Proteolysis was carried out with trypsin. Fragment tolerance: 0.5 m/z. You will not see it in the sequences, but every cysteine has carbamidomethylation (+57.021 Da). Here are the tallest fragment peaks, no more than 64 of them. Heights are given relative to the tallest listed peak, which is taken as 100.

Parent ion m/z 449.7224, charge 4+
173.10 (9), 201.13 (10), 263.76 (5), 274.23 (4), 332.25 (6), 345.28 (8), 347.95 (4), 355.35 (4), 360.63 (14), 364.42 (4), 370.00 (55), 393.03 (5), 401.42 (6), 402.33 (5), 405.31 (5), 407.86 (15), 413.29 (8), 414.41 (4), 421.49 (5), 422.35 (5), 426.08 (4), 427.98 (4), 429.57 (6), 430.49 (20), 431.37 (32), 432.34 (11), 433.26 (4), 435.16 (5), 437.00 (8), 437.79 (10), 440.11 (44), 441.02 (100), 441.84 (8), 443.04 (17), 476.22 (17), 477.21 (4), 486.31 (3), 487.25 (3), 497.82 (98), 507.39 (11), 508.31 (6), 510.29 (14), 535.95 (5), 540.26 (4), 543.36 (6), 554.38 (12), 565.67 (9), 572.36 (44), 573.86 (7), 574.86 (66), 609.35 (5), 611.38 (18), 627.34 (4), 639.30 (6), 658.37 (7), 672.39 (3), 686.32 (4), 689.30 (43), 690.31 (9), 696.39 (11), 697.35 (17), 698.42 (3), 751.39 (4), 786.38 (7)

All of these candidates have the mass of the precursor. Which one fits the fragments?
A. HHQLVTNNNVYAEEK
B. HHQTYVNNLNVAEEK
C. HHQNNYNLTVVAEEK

Answer: B (HHQTYVNNLNVAEEK).

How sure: near certain
Assigned peaks:
y6^2	345.28
b9^3	370.00
y3	405.31
b10^3	407.86
b7^2 or b11^3	441.02
y4	476.22
y4 M+1	477.21
b8^2	497.82
b9^2	554.38
y10^2	565.67
b10^2	611.38
y6	689.30
y6 M+1	690.31
b12^2	696.39
y12^2	697.35